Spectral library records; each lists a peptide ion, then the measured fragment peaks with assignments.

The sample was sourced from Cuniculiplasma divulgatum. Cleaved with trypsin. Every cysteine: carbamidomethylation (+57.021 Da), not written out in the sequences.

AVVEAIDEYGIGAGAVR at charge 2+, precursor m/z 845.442
270.178 -> 1 "b3"
399.221 -> 2 "b4"
402.242 -> 1 "y4"
470.259 -> 3 "b5"
501.300 -> 1
530.304 -> 4 "y6"
531.292 -> 3
583.346 -> 2 "b6"
700.411 -> 5 "y8"
863.476 -> 2 "y9"
990.480 -> 2 "b9"
992.517 -> 2 "y10"
1107.547 -> 9 "y11"
1160.592 -> 3 "b11"
1220.637 -> 4 "y12"
1288.649 -> 1 "b13"
1291.671 -> 2 "y13"
1689.876 -> 100 "p"
Confidence in the match: 99%